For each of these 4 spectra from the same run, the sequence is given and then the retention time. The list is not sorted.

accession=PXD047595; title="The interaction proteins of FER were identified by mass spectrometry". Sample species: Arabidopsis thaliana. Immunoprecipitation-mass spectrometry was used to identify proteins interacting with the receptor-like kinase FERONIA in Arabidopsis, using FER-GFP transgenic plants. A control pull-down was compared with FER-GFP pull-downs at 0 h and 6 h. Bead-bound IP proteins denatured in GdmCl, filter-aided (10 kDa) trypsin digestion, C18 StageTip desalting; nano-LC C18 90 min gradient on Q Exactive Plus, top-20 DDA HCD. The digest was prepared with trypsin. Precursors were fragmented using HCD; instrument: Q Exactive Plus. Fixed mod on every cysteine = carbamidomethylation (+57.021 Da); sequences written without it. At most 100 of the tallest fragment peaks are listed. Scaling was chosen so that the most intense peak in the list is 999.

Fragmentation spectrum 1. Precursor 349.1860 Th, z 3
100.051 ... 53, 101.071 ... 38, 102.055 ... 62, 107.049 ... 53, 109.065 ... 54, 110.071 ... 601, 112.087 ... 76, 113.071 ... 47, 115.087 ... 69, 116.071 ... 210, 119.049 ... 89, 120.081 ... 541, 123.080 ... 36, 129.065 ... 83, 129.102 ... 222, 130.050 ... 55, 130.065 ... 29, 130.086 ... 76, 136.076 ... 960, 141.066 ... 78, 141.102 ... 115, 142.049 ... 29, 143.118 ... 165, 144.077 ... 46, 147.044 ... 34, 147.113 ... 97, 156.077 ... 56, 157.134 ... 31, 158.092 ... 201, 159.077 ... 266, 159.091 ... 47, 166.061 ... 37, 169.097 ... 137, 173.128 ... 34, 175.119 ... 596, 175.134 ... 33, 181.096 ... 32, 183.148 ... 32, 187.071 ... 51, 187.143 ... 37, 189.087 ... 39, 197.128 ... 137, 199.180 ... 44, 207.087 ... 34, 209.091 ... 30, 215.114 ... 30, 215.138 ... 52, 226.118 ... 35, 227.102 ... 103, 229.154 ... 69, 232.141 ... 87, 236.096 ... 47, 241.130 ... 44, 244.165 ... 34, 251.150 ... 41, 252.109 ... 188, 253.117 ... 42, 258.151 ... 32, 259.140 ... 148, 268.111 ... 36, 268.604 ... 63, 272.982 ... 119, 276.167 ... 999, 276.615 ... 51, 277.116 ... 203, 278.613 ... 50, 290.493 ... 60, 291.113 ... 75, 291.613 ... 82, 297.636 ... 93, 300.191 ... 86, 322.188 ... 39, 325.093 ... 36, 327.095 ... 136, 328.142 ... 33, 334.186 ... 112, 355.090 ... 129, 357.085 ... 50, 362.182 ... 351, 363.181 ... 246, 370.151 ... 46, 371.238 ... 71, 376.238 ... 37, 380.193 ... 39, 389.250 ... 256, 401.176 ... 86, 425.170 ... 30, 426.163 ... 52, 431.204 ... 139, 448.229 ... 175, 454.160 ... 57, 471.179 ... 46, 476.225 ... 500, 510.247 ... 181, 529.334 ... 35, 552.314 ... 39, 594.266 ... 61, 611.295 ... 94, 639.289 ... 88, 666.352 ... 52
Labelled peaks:
m/z 175.119: y(1) +R
m/z 276.167: y(2) +T
m/z 389.250: y(3) +L
m/z 552.314: y(4) +Y
m/z 666.352: y(5) +N
m/z 380.193: b(3) +EIH
m/z 158.092: y(1)-NH3
m/z 259.140: y(2)-NH3
m/z 371.238: y(3)-H2O
m/z 362.182: b(3)-H2O
m/z 476.225: b(4)-H2O
m/z 639.289: b(5)-H2O
m/z 102.055: a(1)
m/z 215.138: a(2)
m/z 251.150: internal IH
m/z 252.109: internal HN
m/z 110.071: H immonium
m/z 112.087: R-NH3 immonium
m/z 136.076: Y immonium
ID: EIHNYLTR, very high
Elution time: 48.9 minutes

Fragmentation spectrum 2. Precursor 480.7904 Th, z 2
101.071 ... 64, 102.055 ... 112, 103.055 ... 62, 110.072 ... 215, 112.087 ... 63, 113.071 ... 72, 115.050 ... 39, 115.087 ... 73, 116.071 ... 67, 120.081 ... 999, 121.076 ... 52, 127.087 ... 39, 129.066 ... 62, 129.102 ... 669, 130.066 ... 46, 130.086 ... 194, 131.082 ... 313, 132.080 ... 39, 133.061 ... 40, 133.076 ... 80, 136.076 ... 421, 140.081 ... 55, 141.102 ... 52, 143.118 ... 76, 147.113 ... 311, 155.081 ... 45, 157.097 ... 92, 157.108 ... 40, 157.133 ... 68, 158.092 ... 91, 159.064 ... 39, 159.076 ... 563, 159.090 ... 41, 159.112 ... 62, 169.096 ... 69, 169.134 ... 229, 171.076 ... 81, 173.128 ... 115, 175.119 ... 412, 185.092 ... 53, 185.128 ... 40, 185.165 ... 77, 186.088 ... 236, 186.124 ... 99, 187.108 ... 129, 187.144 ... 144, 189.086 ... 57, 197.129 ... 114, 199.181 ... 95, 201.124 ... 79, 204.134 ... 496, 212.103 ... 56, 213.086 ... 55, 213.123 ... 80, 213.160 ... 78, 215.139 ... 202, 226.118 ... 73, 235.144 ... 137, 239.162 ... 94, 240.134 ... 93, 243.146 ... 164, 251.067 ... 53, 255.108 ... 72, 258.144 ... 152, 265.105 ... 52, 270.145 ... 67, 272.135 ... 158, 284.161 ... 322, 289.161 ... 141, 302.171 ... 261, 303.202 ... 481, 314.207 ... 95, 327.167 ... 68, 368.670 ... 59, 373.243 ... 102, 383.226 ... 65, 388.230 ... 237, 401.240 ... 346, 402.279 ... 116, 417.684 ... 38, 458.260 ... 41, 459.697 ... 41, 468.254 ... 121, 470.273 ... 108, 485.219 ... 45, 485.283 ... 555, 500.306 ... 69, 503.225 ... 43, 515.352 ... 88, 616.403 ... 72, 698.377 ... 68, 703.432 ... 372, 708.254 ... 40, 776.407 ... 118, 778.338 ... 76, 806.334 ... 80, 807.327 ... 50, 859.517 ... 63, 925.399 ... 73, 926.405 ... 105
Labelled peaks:
m/z 147.113: y(1) +K
m/z 204.134: y(2) +G
m/z 303.202: y(3) +V
m/z 515.352: y(5) +LV
m/z 616.403: y(6) +T
m/z 703.432: y(7) +S
m/z 859.517: y(9) +GV
m/z 159.076: b(2) +TG
m/z 258.144: b(3) +V
m/z 129.102: y(1)-H2O
m/z 130.086: y(1)-NH3
m/z 186.124: y(2)-H2O
m/z 187.108: y(2)-NH3
m/z 240.134: b(3)-H2O
m/z 327.167: b(4)-H2O
m/z 131.082: a(2)
m/z 284.161: internal STL-H2O
m/z 302.171: internal STL
m/z 314.207: internal TLV
m/z 401.240: internal VSTL
ID: TGVSTLVVGK, very high
Elution time: 55.2 minutes

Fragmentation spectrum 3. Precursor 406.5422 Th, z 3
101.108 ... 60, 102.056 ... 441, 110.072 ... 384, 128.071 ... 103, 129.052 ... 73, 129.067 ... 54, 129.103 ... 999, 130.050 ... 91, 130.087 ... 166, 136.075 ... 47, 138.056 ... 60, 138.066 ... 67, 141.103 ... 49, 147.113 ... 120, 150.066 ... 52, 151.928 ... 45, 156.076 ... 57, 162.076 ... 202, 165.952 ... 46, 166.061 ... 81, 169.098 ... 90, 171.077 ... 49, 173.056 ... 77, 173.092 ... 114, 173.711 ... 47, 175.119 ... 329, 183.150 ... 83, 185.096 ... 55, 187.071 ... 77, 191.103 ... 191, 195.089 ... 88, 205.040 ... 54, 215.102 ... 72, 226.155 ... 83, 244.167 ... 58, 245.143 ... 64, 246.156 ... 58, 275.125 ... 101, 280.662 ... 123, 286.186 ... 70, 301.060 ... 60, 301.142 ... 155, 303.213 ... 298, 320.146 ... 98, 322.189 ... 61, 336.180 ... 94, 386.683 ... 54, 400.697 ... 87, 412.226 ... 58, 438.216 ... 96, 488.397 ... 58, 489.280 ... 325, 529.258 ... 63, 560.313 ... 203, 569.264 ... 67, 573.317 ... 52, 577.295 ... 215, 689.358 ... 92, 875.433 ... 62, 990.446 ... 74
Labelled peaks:
m/z 175.119: y(1) +R
m/z 303.213: y(2) +K
m/z 489.280: y(4) +GE
m/z 245.143: y(4)²⁺
m/z 560.313: y(5) +A
m/z 280.662: y(5)²⁺
m/z 689.358: y(6) +E
m/z 875.433: y(8) +GE
m/z 438.216: y(8)²⁺
m/z 990.446: y(9) +D
m/z 529.258: b(5)
m/z 286.186: y(2)-NH3
m/z 336.180: y(6)-H2O²⁺
m/z 400.697: y(7)-H2O²⁺
m/z 101.108: a(1)
m/z 102.056: E immonium
ID: KVDGEEAGEKR, very high
Elution time: 17.8 minutes

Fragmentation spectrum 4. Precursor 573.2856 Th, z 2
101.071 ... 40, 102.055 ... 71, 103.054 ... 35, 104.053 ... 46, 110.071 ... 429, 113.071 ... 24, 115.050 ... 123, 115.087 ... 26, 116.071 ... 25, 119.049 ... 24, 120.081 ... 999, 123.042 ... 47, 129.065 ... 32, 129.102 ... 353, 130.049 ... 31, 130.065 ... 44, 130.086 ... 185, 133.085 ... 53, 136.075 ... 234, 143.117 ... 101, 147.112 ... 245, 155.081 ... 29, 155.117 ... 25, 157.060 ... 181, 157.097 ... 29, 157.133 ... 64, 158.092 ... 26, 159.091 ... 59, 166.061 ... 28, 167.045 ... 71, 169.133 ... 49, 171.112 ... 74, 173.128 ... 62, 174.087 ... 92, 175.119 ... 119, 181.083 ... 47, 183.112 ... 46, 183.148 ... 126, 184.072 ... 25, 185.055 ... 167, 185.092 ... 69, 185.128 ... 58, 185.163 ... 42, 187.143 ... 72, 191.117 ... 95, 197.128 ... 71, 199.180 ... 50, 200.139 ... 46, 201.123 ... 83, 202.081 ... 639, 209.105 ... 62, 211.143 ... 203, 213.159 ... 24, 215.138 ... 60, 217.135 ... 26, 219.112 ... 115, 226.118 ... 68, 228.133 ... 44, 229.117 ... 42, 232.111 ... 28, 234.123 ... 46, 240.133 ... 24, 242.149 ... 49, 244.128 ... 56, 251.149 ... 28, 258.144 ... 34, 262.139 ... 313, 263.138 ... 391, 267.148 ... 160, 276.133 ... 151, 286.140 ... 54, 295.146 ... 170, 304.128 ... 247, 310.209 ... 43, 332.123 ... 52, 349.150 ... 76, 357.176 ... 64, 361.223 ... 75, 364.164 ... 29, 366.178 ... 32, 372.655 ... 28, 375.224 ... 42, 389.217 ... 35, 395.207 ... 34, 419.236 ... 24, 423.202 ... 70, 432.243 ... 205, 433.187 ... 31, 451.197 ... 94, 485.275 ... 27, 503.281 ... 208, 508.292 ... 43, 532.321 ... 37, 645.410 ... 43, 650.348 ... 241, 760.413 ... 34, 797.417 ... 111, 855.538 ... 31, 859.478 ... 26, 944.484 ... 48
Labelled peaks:
m/z 147.112: y(1) +K
m/z 262.139: y(2) +D
m/z 375.224: y(3) +I
m/z 432.243: y(4) +G
m/z 503.281: y(5) +A
m/z 650.348: y(6) +F
m/z 797.417: y(7) +F
m/z 944.484: y(8) +F
m/z 202.081: b(2) +SN
m/z 349.150: b(3) +F
m/z 129.102: y(1)-H2O
m/z 130.086: y(1)-NH3
m/z 244.128: y(2)-H2O
m/z 485.275: y(5)-H2O
m/z 184.072: b(2)-H2O
m/z 185.055: b(2)-NH3
m/z 332.123: b(3)-NH3
m/z 174.087: a(2)
m/z 242.149: internal AGI
m/z 276.133: internal FAG
m/z 286.140: internal GID
m/z 357.176: internal AGID
m/z 366.178: internal FFA
m/z 389.217: internal FAGI
m/z 423.202: internal FFAG
m/z 120.081: F immonium
ID: SNFFFAGIDK, very high
Elution time: 74.7 minutes